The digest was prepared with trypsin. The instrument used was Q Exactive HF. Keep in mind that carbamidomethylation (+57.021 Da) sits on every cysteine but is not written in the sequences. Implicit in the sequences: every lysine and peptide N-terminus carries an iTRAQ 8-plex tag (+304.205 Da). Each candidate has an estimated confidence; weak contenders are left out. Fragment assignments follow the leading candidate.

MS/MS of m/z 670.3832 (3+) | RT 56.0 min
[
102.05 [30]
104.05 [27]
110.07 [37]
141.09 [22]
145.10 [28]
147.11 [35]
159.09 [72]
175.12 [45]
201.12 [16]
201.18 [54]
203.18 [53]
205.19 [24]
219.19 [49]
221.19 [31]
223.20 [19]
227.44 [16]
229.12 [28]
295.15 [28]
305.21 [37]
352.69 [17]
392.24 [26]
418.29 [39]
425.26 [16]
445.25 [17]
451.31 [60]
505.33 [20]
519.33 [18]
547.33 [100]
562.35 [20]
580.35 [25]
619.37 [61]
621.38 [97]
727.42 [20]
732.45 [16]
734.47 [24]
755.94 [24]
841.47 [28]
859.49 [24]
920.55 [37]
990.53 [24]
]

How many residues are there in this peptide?
A total of 14 residues.

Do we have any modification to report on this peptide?
No, none.

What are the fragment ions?
immonium E = 102.05; immonium M = 104.05; immonium H = 110.07; immonium W = 159.09; y1 = 175.12; y2-NH3 = 295.15; b1 = 418.29; y3 = 425.26; b2 = 547.33; y5 = 621.38; y6 = 734.47; b5-H2O = 841.47; b5 = 859.49; y7 = 920.55; b6 = 990.53

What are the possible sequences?
LEPQSMVWLPVLHR
How sure: 99%

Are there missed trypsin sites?
No missed cleavages.

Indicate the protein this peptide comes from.
Utrophin (UTRN, A0A452DQU9), residues 3035 to 3048; number of other genes with the same peptide: 12.

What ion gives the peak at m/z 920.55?
The peak at m/z 920.55 belongs to y7, i.e. the last 7 residues (WLPVLHR), charge 1+.